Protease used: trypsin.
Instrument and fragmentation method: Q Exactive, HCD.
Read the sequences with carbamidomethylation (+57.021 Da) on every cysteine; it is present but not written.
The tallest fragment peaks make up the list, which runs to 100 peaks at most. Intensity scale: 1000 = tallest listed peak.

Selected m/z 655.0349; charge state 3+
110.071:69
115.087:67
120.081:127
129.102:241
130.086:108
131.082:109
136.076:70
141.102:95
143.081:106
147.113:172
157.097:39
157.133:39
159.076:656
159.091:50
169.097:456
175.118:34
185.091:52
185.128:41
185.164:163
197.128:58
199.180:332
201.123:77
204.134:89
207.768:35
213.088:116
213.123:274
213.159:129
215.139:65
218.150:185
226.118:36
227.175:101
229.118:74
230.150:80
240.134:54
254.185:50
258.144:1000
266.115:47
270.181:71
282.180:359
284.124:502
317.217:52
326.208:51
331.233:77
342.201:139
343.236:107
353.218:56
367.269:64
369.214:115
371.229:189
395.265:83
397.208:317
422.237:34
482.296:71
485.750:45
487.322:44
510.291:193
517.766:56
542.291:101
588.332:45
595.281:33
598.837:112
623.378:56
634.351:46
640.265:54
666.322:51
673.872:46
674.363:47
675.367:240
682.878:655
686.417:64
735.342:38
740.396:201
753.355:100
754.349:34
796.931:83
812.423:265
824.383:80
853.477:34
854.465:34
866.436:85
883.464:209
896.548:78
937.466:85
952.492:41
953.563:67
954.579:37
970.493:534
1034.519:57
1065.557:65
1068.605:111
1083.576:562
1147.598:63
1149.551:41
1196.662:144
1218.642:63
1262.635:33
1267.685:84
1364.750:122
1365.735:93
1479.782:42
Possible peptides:
  TGVLIDPAILSAHSQELAK | 0.99
Mods: none; Calculated monoisotopic mass: 1962.0786 Da; Share of listed intensity explained: 77%; Bond coverage: 16 of 18; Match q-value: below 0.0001; Observed mass: 1962.083 Da; Order taken from the database: T1-G2, Q15-E16
Labelled peaks: y1 (147.11); y2 (218.15); y3 (331.23); y5 (588.33); y6 (675.37); y7 (812.42); y8 (883.46); y9 (970.49); y9^2 (485.75); y10 (1083.58); y10^2 (542.29); y11 (1196.66); y11^2 (598.84); y12 (1267.69); y12^2 (634.35); y13 (1364.75); y13^2 (682.88); y14 (1479.78); y14^2 (740.40); y15^2 (796.93); y16^2 (853.48); b2 (159.08); b3 (258.14); b4 (371.23); y1-H2O (129.10); y1-NH3 (130.09); y2-NH3 (201.12); y8-NH3 (866.44); y9-H2O (952.49); y10-H2O (1065.56); y13-H2O^2 (673.87); y13-NH3^2 (674.36); b3-H2O (240.13); b4-H2O (353.22); a2 (131.08); a3 (230.15); a4 (343.24); int. PA-CO (141.10); int. GV (157.10); int. AI-CO (157.13); int. PA (169.10); int. DP-CO (185.09); int. AI (185.13); int. VL-CO (185.16); int. LI-CO (199.18); int. DP (213.09); int. VL (213.16); int. LI (227.18); int. ID (229.12); int. GVL (270.18); int. PAI (282.18); int. DPA (284.12); int. LID (342.20); int. PAIL (395.27); int. IDPA (397.21); int. PAILS (482.30); imm H (110.07)